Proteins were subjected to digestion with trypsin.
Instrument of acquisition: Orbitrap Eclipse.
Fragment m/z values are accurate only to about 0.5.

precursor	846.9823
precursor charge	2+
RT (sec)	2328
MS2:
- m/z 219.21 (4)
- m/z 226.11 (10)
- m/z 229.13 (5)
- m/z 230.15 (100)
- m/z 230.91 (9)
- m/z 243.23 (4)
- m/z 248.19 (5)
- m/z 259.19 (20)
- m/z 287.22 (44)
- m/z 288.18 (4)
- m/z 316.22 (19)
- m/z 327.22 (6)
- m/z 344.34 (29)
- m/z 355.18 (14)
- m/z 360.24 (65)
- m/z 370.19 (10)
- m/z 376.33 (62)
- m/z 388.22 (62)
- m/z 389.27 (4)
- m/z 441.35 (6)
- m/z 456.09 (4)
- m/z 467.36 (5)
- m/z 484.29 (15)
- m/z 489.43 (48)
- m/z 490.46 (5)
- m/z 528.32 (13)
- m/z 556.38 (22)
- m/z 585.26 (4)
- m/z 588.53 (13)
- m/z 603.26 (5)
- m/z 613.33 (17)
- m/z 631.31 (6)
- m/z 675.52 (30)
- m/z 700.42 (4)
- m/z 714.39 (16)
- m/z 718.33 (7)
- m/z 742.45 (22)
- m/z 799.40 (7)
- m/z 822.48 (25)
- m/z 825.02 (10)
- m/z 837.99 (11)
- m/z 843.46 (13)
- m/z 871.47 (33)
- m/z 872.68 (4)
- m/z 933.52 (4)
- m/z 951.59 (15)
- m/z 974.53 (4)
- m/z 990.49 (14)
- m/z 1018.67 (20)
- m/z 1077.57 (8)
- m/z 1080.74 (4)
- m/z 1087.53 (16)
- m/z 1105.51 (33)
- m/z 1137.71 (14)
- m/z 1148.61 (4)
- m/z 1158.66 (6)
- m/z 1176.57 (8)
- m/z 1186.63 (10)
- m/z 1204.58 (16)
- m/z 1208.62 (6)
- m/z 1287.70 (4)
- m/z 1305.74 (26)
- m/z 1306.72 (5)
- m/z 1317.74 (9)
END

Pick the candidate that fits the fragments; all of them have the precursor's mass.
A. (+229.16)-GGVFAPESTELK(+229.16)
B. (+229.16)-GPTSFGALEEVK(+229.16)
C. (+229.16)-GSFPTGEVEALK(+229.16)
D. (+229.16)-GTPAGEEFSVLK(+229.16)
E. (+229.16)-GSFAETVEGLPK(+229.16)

(+229.16)-GTPAGEEFSVLK(+229.16), choice D. Match counts for b and y ions: 8 for A, 5 for B, 6 for C, 20 for D and 5 for E.

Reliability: secure, 99%
Annotation:
259.19  a1
287.22  b1
360.24  a2
370.19  b2-H2O
376.33  y1
388.22  b2
389.27  b2 iso1
489.43  y2
490.46  y2 iso1
528.32  a4
556.38  b4
585.26  a5
588.53  y3
613.33  b5
675.52  y4
714.39  a6
742.45  b6
822.48  y5
837.99  prec-H2O(2+)
843.46  a7
871.47  b7
933.52  y6-H2O
951.59  y6
1018.67  b8
1077.57  a9
1080.74  y7
1087.53  b9-H2O
1105.51  b9
1137.71  y8
1176.57  a10
1186.63  b10-H2O
1204.58  b10
1208.62  y9
1287.70  y10-H2O
1305.74  y10
1306.72  y10 iso1
1317.74  b11